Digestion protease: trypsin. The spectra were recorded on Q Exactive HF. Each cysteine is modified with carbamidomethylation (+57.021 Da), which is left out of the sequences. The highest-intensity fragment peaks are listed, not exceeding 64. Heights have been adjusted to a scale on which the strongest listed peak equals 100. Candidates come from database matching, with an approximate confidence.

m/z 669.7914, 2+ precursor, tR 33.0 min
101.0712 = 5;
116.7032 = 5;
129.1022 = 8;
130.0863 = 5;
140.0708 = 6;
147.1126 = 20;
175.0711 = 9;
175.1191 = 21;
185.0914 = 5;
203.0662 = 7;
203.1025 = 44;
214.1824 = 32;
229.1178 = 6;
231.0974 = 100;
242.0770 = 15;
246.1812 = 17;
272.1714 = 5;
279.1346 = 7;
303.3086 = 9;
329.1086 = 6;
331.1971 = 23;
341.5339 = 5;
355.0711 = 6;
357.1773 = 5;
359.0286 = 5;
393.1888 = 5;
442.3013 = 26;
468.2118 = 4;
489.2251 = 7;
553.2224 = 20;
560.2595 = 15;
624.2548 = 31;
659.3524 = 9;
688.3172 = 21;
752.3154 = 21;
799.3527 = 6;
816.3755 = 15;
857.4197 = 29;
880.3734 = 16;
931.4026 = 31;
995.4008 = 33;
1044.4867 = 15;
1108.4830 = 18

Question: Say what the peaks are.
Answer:
- imm. Q, 101.07
- y(1), 175.12
- a(2), 203.10
- internal ID, 229.12
- b(2), 231.10
- internal IDQ, 357.18
- y(3), 393.19
- y(4)-CH4SO, 489.23
- y(4), 553.22
- y(5)-CH4SO, 560.26
- y(5), 624.25
- y(6)-CH4SO, 688.32
- y(6), 752.32
- y(7)-CH4SO, 816.38
- y(7), 880.37
- y(8)-CH4SO, 931.40
- y(8), 995.40
- y(9)-CH4SO, 1044.49
- y(9), 1108.48

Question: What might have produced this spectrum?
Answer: TEIDQQACM[Oxidation]AR
Confidence: 99%

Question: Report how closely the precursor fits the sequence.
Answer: theoretical_mz=669.7925; error=-1.6 ppm.

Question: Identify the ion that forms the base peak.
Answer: m/z 231.0974 is identified as b(2), representing the first 2 residues (TE), charge 1+.

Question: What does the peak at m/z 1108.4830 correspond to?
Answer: m/z 1108.4830 represents y(9), namely the last 9 residues (IDQQACMAR), charge 1+.